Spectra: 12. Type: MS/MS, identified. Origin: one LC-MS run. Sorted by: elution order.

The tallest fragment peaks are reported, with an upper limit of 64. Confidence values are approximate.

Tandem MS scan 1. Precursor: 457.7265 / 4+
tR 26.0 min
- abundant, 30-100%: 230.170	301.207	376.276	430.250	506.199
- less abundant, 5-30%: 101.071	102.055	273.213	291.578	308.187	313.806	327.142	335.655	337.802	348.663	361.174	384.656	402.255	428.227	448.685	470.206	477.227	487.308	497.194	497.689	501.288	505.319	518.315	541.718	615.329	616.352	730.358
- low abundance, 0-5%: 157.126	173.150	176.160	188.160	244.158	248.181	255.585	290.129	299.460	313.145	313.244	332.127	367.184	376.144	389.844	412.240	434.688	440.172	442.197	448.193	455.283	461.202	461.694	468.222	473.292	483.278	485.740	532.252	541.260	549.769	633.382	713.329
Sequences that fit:
1. [TMT6plex]-AEANDQDAIQEK[TMT6plex] plus a calcium ion in place of two protons (+37.947 Da), site not determined (90%)
Protein: Myotilin (Myot, Q9JIF9)
Precursor neutral mass: 1826.877 Da
Peak identities: 101.07 -> immonium Q, 102.06 -> immonium E, 230.17 -> intact tag, 244.16 -> y2-H2O++, 273.21 -> a1, 301.21 -> b1, 308.19 -> y3-H2O++, 376.28 -> y1, 402.26 -> a2, 412.24 -> b2-H2O, 430.25 -> b2, 473.29 -> a3, 477.23 -> y6-NH3++, 483.28 -> b3-H2O, 485.74 -> y6++, 487.31 -> y2-H2O, 501.29 -> b3, 505.32 -> y2, 541.26 -> y7-NH3++, 549.77 -> y7++, 615.33 -> b4, 616.35 -> y3-NH3, 633.38 -> y3, 713.33 -> b5-NH3, 730.36 -> b5

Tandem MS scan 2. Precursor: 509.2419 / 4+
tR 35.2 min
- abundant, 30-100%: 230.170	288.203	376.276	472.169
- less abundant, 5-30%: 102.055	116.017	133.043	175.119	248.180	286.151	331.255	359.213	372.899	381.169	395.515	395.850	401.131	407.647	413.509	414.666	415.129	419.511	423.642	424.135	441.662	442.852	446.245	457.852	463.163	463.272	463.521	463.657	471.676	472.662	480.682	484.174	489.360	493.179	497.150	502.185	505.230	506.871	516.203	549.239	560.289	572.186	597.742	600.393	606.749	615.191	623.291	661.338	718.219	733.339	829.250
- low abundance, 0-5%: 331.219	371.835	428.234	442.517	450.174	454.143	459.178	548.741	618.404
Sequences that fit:
1. [TMT6plex]-ESNTELAEDC[Carbamidomethyl]EIK[TMT6plex] with a calcium ion in place of two protons (+37.947 Da); the site is not settled (90%)
Protein: Kininogen-1 (Kng1, O08677)
Precursor neutral mass: 2032.938 Da
Peak identities: 102.06 -> immonium E, 133.04 -> immonium C(cam), 230.17 -> intact tag, 331.22 -> a1, 359.21 -> b1, 376.28 -> y1, 428.23 -> b2-H2O, 446.25 -> b2, 489.36 -> y2, 560.29 -> b3, 600.39 -> y3-H2O, 618.40 -> y3, 661.34 -> b4

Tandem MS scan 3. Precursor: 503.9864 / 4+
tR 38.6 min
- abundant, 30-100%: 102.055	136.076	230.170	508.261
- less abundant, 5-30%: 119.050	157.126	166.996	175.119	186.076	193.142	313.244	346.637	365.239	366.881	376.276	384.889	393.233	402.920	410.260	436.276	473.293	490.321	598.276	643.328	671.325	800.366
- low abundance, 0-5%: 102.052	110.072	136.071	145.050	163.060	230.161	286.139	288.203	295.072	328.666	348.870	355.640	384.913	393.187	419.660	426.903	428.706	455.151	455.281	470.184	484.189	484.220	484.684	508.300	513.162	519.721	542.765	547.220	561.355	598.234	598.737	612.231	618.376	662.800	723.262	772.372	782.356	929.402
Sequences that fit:
1. [TMT6plex]-YDYEEVEAEGANK[TMT6plex] + a potassium ion in place of a proton (+37.956 Da) (site open) (90%)
Protein: Phosphoglucomutase-1 (Pgm1, Q9D0F9)
Precursor neutral mass: 2011.916 Da
Peak identities: 102.06 -> immonium E, 136.08 -> immonium Y, 230.17 -> intact tag, 365.24 -> a1, 376.28 -> y1, 393.19 -> y5++, 393.23 -> b1, 428.71 -> y6++, 473.29 -> y2-NH3, 484.22 -> y7-H2O++, 490.32 -> y2, 508.26 -> b2, 542.77 -> y8++, 561.36 -> y3, 598.28 -> y9-H2O++, 618.38 -> y4, 643.33 -> a3, 662.80 -> y10-H2O++, 671.33 -> b3, 772.37 -> a4, 782.36 -> b4-H2O, 800.37 -> b4, 929.40 -> b5

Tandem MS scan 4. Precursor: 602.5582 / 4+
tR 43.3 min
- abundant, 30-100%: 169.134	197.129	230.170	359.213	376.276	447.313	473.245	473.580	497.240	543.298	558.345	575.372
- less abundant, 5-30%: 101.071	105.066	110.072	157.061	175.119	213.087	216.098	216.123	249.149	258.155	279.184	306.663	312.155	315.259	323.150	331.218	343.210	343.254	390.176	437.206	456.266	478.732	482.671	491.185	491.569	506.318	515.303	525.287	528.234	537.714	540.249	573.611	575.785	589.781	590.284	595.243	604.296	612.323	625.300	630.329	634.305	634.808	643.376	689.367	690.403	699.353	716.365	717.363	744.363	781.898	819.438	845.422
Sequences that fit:
1. [TMT6plex]-EPSSSQPVVPVDVEDQAK[TMT6plex] with a calcium ion in place of two protons (+37.947 Da) (unlocalised) (90%)
Protein: Pre-B-cell leukemia transcription factor-interacting protein 1 (Pbxip1, Q3TVI8)
Precursor neutral mass: 2406.204 Da
Peak identities: 101.07 -> immonium Q, 169.13 -> internal PV-CO, 197.13 -> internal PV, 216.10 -> internal SQ, 230.17 -> intact tag, 312.16 -> internal PVD, 331.22 -> a1, 359.21 -> b1, 376.28 -> y1, 447.31 -> y2, 456.27 -> b2, 478.73 -> y6++, 515.30 -> a3, 525.29 -> b3-H2O, 543.30 -> b3, 558.35 -> y3-NH3, 575.37 -> y3, 612.32 -> b4-H2O, 625.30 -> y9-H2O++, 630.33 -> b4, 634.31 -> y9++, 634.81 -> y9++ isotope, 689.37 -> a5, 690.40 -> y4, 699.35 -> b5-H2O, 717.36 -> b5, 781.90 -> y12++, 845.42 -> b6

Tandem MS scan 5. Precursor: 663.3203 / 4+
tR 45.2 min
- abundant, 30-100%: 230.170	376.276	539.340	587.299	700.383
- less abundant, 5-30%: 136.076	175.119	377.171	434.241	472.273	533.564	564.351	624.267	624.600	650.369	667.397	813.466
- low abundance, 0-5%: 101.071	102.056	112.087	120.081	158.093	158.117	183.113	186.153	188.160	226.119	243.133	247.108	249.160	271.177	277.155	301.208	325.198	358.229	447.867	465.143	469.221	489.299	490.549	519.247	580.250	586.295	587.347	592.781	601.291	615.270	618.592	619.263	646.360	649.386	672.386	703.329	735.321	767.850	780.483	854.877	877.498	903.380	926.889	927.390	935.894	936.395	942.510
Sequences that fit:
1. [TMT6plex]-AGNDLIESSEGEEASNLQYK[TMT6plex] and a calcium ion in place of two protons (+37.947 Da), position not fixed by the fragments (90%)
Protein: Dystonin (Dst, Q91ZU6)
Precursor neutral mass: 2649.252 Da
Peak identities: 101.07 -> immonium Q, 102.06 -> immonium E, 136.08 -> immonium Y, 230.17 -> intact tag, 243.13 -> internal IE, 301.21 -> b1, 358.23 -> b2, 376.28 -> y1, 472.27 -> b3, 539.34 -> y2, 587.30 -> b4, 649.39 -> y3-H2O, 650.37 -> y3-NH3, 667.40 -> y3, 672.39 -> a5, 700.38 -> b5, 703.33 -> y10++, 767.85 -> y11++, 780.48 -> y4, 813.47 -> b6, 854.88 -> y13++, 877.50 -> y5-NH3, 942.51 -> b7

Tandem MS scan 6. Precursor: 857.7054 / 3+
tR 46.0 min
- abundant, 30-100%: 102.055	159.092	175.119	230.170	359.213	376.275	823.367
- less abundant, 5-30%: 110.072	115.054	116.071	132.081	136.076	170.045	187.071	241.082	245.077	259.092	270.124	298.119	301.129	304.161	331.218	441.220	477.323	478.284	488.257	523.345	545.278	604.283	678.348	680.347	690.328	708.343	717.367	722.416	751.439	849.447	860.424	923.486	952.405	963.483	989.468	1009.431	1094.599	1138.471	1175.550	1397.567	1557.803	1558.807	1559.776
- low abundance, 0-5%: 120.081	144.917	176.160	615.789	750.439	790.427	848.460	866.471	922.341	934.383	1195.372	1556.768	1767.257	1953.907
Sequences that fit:
1. [TMT6plex]-EEGYDEGEEEWEE[Methyl]IYHER (90%)
Calculated mass: 2570.0924 Da
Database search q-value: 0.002
Protein: Titin (Ttn, A2ASS6)
Precursor neutral mass: 2570.094 Da
Order not shown by the fragments: none
Peak identities: 102.06 -> immonium E, 110.07 -> immonium H, 136.08 -> immonium Y, 159.09 -> immonium W, 175.12 -> y1, 187.07 -> internal EG, 230.17 -> intact tag, 241.08 -> internal EE-H2O, 245.08 -> internal DE, 259.09 -> internal EE, 301.13 -> internal YH, 304.16 -> y2, 331.22 -> a1, 359.21 -> b1, 441.22 -> y3, 488.26 -> b2, 545.28 -> b3, 604.28 -> y4, 680.35 -> a4, 690.33 -> b4-H2O, 708.34 -> b4, 717.37 -> y5, 823.37 -> b5, 860.42 -> y6, 952.41 -> b6, 989.47 -> y7, 1009.43 -> b7, 1138.47 -> b8, 1175.55 -> y8

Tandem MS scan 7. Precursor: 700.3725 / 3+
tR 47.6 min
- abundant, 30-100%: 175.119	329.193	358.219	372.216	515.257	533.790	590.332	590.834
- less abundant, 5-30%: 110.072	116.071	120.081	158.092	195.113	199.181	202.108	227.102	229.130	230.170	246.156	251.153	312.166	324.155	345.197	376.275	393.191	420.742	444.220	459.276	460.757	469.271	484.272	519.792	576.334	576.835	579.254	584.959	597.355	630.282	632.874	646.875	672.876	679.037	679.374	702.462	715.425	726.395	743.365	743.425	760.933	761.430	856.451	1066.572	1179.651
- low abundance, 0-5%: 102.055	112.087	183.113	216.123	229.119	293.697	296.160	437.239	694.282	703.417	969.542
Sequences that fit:
1. [TMT6plex]-DRLEPPELILDAN[Deamidated]M[Oxidation]AR (99%)
Calculated mass: 2098.0931 Da
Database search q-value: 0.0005
Protein: Titin (Ttn, A2ASS6)
Precursor neutral mass: 2098.096 Da
Order not shown by the fragments: A12-N13
Peak identities: 102.06 -> immonium E, 112.09 -> immonium R-NH3, 158.09 -> y1-NH3, 175.12 -> y1, 195.11 -> internal PP, 227.10 -> internal EP, 229.12 -> internal LD, 229.13 -> y2-NH3, 230.17 -> intact tag, 246.16 -> y2, 251.15 -> b2++, 324.16 -> internal EPP, 329.19 -> y3-CH4SO, 345.20 -> b1, 372.22 -> b4++, 393.19 -> y3, 420.74 -> b5++, 437.24 -> internal LEPP, 444.22 -> y4-CH4SO, 460.76 -> b6-NH3++, 469.27 -> b6++, 484.27 -> b2-NH3, 515.26 -> y5-CH4SO, 533.79 -> b7++, 579.25 -> y5, 590.33 -> b8++, 590.83 -> b8++ isotope, 597.36 -> b3-NH3, 630.28 -> y6-CH4SO, 646.88 -> b9++, 679.04 -> precursor-CH4SO+++, 679.37 -> precursor-CH4SO+++ isotope, 694.28 -> y6, 703.42 -> b10++, 715.43 -> a4, 726.40 -> b4-NH3, 743.37 -> y13++, 743.43 -> b4, 760.93 -> b11++, 761.43 -> b11++ isotope, 856.45 -> y8-CH4SO, 969.54 -> y9-CH4SO, 1066.57 -> b7, 1179.65 -> b8

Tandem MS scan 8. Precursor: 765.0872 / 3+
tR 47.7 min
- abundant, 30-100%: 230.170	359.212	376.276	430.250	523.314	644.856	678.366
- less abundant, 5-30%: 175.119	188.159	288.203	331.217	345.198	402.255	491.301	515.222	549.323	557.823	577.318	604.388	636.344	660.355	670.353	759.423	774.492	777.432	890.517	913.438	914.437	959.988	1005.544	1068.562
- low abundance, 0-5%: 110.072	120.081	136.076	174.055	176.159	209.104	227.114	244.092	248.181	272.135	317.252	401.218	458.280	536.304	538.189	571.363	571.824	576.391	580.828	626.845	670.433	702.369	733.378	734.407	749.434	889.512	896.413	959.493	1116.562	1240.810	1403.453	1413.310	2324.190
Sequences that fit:
1. [TMT6plex]-EAFTVIDQN[Deamidated]RDGIIDK[TMT6plex] (95%)
Calculated mass: 2292.2367 Da
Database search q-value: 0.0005
Precursor neutral mass: 2292.240 Da
Order not shown by the fragments: G12-I13
Peak identities: 120.08 -> immonium F, 230.17 -> intact tag, 244.09 -> internal DQ, 272.14 -> internal N[Deamidated]R, 331.22 -> a1, 359.21 -> b1, 376.28 -> y1, 402.26 -> a2, 430.25 -> b2, 491.30 -> y2, 515.22 -> internal DQN[Deamidated]R, 523.31 -> y7++, 549.32 -> a3, 571.82 -> y8-H2O++, 577.32 -> b3, 580.83 -> y8++, 604.39 -> y3, 636.34 -> y9-NH3++, 644.86 -> y9++, 660.36 -> b4-H2O, 678.37 -> b4, 702.37 -> y10++, 749.43 -> a5, 774.49 -> y5, 777.43 -> b5, 889.51 -> y6, 890.52 -> b6, 959.49 -> b15++, 1005.54 -> b7

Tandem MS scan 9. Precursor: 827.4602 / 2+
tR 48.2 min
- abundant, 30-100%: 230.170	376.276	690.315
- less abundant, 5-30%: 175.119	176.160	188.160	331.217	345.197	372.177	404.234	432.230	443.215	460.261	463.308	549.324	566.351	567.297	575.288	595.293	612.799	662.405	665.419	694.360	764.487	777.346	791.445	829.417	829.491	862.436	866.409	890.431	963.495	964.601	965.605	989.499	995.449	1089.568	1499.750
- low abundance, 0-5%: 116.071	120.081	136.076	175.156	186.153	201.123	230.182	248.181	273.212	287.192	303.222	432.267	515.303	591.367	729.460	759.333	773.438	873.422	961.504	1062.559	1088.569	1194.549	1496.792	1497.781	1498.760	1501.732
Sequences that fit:
1. [TMT6plex]-TEDDSLVVW[Trp->Kynurenin]K[TMT6plex] (90%)
Calculated mass: 1652.9027 Da
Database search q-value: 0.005
Protein: Serine/threonine-protein kinase Nek9 (Nek9, Q8K1R7)
Precursor neutral mass: 1652.906 Da
Order not shown by the fragments: none
Peak identities: 230.17 -> intact tag, 303.22 -> a1, 331.22 -> b1, 376.28 -> y1, 432.27 -> a2, 460.26 -> b2, 549.32 -> y2-NH3, 566.35 -> y2, 575.29 -> b3, 665.42 -> y3, 690.32 -> b4, 759.33 -> b5-H2O, 764.49 -> y4, 777.35 -> b5, 862.44 -> a6, 890.43 -> b6, 961.50 -> a7, 964.60 -> y6, 989.50 -> b7, 1088.57 -> b8

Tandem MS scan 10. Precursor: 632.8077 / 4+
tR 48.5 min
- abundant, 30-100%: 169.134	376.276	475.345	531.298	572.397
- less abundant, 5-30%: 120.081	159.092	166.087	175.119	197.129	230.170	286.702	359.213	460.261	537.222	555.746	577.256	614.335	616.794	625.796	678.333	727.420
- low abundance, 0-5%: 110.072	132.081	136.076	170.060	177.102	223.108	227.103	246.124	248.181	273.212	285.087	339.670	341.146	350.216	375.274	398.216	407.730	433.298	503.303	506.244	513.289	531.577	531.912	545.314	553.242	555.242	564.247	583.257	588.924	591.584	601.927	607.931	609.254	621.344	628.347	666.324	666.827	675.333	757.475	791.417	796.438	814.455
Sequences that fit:
1. [TMT6plex]-ETAM[Oxidation]LSWDVPENDGGAPVK[TMT6plex] and a calcium ion in place of two protons (+37.947 Da), position not fixed by the fragments (90%)
Protein: Titin (Ttn, A2ASS6)
Precursor neutral mass: 2527.202 Da
Peak identities: 159.09 -> immonium W, 169.13 -> internal VP-CO, 197.13 -> internal VP, 227.10 -> internal PE, 230.17 -> intact tag, 286.70 -> y3++, 341.15 -> internal PEN, 359.21 -> b1, 376.28 -> y1, 460.26 -> b2, 475.35 -> y2, 503.30 -> a3, 513.29 -> b3-H2O, 531.30 -> b3, 572.40 -> y3, 614.34 -> b4-CH4SO, 616.79 -> y10-H2O++, 625.80 -> y10++, 666.32 -> y11-H2O++, 666.83 -> y11-H2O++ isotope, 675.33 -> y11++, 678.33 -> b4, 727.42 -> b5-CH4SO, 757.48 -> y6, 791.42 -> b5, 814.46 -> b6-CH4SO

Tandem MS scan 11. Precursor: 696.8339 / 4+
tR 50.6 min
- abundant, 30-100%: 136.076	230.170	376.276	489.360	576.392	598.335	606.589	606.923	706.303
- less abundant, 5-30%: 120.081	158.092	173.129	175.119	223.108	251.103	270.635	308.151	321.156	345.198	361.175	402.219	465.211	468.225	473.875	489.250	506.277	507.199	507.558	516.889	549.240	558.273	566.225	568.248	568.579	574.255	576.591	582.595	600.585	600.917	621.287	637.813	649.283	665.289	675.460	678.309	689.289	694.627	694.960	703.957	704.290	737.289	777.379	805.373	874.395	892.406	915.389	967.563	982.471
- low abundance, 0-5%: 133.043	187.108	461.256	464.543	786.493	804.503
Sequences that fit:
1. [TMT6plex]-DGSC[Carbamidomethyl]GVSYVVQEPGDYEVSIK[TMT6plex] with a calcium ion in place of two protons (+37.947 Da); the site is not settled (90%)
Protein: Filamin-C (Flnc, Q8VHX6)
Precursor neutral mass: 2783.306 Da
Peak identities: 133.04 -> immonium C(cam), 136.08 -> immonium Y, 187.11 -> internal VS, 223.11 -> internal SY-CO, 230.17 -> intact tag, 251.10 -> internal SY, 345.20 -> b1, 376.28 -> y1, 402.22 -> b2, 461.26 -> a3, 489.25 -> b3, 489.36 -> y2, 576.39 -> y3, 621.29 -> a4, 637.81 -> y9++, 649.28 -> b4, 675.46 -> y4, 678.31 -> a5, 706.30 -> b5, 777.38 -> a6, 786.49 -> y5-H2O, 804.50 -> y5, 805.37 -> b6, 874.40 -> b7-H2O, 892.41 -> b7, 967.56 -> y6

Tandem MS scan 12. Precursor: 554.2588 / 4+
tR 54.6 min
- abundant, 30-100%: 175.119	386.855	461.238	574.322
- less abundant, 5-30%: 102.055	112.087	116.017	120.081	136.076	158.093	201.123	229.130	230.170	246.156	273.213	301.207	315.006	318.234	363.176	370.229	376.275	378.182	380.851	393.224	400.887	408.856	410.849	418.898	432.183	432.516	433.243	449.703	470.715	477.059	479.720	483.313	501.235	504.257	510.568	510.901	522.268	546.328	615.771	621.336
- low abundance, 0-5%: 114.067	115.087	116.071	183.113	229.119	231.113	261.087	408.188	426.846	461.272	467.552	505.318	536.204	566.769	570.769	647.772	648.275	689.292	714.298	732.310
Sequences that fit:
1. [TMT6plex]-AC[Carbamidomethyl]LISM[Oxidation]GYDLGEVEFAR with a calcium ion in place of two protons (+37.947 Da); the site is not settled (90%)
Protein: Alpha-actinin-3 (Actn3, O88990)
Precursor neutral mass: 2213.006 Da
Peak identities: 102.06 -> immonium E, 112.09 -> immonium R-NH3, 120.08 -> immonium F, 136.08 -> immonium Y, 158.09 -> y1-NH3, 175.12 -> y1, 183.11 -> internal IS-H2O, 201.12 -> internal IS, 229.12 -> internal DL, 229.13 -> y2-NH3, 230.17 -> intact tag, 246.16 -> y2, 273.21 -> a1, 301.21 -> b1, 393.22 -> y3, 433.24 -> a2, 461.24 -> b2, 470.72 -> y8-H2O++, 479.72 -> y8++, 504.26 -> y4-H2O, 522.27 -> y4, 546.33 -> a3, 574.32 -> b3, 621.34 -> y5

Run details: The sample material stems from Mus musculus. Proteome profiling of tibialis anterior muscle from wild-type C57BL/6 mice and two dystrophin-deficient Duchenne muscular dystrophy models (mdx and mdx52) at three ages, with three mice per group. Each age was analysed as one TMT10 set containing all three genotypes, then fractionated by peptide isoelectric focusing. Experimental condition: strain: C57BL/6 background; material: tibialis anterior muscle; health: mixed: healthy and Duchenne muscular dystrophy models; time: 80 weeks of age; multiplexed genotypes: wild type, mdx, mdx52 (3 mice each); fraction: IEF fraction 13. Proteins were cut into peptides with trypsin. Instrument used: Q Exactive. Fragmentation used: HCD.